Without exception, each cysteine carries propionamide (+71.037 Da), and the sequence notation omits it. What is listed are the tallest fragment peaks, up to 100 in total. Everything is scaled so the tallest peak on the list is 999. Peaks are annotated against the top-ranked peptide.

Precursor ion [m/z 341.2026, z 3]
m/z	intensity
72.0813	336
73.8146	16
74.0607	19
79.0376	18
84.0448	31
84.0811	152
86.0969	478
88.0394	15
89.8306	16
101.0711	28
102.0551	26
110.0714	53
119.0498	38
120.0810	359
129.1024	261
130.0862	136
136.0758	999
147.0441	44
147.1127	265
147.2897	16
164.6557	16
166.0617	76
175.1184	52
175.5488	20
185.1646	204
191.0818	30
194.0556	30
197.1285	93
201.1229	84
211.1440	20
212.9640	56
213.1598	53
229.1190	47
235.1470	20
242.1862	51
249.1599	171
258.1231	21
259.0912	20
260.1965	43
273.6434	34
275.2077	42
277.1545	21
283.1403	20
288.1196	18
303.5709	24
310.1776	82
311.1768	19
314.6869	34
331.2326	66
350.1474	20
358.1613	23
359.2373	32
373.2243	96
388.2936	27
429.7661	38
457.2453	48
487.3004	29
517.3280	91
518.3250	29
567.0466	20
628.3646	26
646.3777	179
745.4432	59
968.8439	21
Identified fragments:
- y1, 147.1127
- y1²⁺, 74.0607
- y2, 275.2077
- y3, 388.2936
- y4, 517.3280
- y5, 646.3777
- y6, 745.4432
- y6²⁺, 373.2243
- y7²⁺, 429.7661
- b2, 277.1545
- y1-H2O, 129.1024
- y1-NH3, 130.0862
- y5-H2O, 628.3646
- y5-H2O²⁺, 314.6869
- a2, 249.1599
- internal LV-CO, 185.1646
- internal VE-CO, 201.1229
- internal LV, 213.1598
- internal VE, 229.1190
- internal LK, 242.1862
- internal EE, 259.0912
- internal VEE, 358.1613
- imm(V), 72.0813
- imm(E-H2O), 84.0448
- imm(K-NH3), 84.0811
- imm(L/I), 86.0969
- imm(E), 102.0551
- imm(Y), 136.0758
Likeliest peptide: YLVEELKK (98%)
PTMs: none | Intensity explained: 72% | Backbone bonds with an ion: 7 of 7

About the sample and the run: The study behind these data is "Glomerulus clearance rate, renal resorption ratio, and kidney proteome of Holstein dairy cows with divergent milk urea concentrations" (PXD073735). This sample is of Bos taurus origin. The study asks why Holstein dairy cows with high milk urea concentrations have lower renal clearance of urea, uric acid and creatinine. It compares renal clearance and the kidney cortex and medulla proteome of 9 high-milk-urea cows with 9 low-milk-urea cows kept on the same diet. Recorded for this sample: strain: German Holstein; material: kidney cortex and medulla; medium: total mixed ration, 15% crude protein. The proteins were cleaved with trypsin. Tandem mass spectra were obtained on Q Exactive HF.